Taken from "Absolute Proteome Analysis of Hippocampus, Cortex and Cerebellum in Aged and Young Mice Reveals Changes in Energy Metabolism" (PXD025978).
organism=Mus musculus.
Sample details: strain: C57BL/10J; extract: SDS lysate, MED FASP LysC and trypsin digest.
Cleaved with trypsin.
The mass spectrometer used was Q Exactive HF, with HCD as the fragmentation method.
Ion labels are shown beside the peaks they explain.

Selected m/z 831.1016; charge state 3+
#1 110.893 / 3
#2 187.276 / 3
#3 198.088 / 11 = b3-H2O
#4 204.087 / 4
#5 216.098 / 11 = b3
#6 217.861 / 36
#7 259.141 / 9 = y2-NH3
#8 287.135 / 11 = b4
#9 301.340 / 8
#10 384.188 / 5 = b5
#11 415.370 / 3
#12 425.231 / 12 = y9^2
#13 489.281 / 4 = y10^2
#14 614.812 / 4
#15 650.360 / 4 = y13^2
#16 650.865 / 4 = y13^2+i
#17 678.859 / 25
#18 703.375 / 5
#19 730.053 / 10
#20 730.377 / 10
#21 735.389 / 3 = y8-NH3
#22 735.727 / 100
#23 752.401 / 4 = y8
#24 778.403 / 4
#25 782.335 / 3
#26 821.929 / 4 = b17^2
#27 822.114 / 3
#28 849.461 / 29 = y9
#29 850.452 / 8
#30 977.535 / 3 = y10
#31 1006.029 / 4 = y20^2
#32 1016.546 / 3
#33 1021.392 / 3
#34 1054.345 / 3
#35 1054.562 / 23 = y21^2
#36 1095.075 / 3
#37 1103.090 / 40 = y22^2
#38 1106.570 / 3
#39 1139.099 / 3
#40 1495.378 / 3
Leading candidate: ASGAPPGGQQRQGPPQKPPGPAGPTR, good
Calculated monoisotopic mass: 2490.2840 Da; Intensity explained: 42%; Cleavages seen: 8 of 25; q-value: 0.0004; Taxon: Mus musculus; Observed mass: 2490.283 Da; Stretches of unproven order: A1-G3, G7-G13, P14-Q16, P19-R26